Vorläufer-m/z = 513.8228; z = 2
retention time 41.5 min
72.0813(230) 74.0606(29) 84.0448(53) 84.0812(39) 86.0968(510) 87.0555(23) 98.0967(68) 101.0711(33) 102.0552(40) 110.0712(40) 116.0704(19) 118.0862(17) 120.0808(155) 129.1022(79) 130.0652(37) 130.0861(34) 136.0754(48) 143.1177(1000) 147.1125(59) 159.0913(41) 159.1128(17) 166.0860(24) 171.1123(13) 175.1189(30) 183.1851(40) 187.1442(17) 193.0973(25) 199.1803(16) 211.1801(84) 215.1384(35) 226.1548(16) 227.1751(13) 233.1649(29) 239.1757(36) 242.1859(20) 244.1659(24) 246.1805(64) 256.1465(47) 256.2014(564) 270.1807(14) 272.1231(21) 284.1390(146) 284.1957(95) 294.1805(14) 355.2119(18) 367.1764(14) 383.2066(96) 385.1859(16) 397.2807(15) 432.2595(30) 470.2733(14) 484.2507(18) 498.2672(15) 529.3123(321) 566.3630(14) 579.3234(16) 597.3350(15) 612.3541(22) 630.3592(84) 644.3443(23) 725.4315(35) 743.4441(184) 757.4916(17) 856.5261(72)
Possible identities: {"[+57.0215]-LLLTPWVK": "high, 90%"}
PTMs: carbamidomethylation on the N-terminus
Chemical formula: C51H83N11O11
Precursor error: +3.6 ppm
Bonds covered: 7 of 7
From protein: Eukaryotic translation initiation factor 3 subunit A (EIF3A, Q14152)
Species: Homo sapiens
Fragment assignments: imm V (72.08), imm T (74.06), imm K-NH3 (84.08), imm L/I (86.10), y1-H2O (129.10), y1-NH3 (130.09), a1 (143.12), y1 (147.11), imm W (159.09), b1 (171.11), internal LT-CO (187.14), internal LL-CO (199.18), internal LT (215.14), internal LL (227.18), y2 (246.18), a2 (256.20), internal PW (284.14), b2 (284.20), internal TPW-H2O (367.18), internal PWV (383.21), internal TPW (385.19), b3 (397.28), y3 (432.26), internal TPWV (484.25), internal LTPW (498.27), y4 (529.31), y5-H2O (612.35), y5 (630.36), y6-H2O (725.43), y6 (743.44), y7 (856.53)

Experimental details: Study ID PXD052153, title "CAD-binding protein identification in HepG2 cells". Species sampled: Homo sapiens. Experimental condition: strain: HepG2; material: cell lysate; genotype: stable expression of FLAG-tagged CAD; treatment: pull-down with bait FLAG-CAD; extract: anti-FLAG M2 affinity purification, on-bead tryptic digest. The sample was digested using trypsin. Which instrument and fragmentation? Q Exactive and HCD.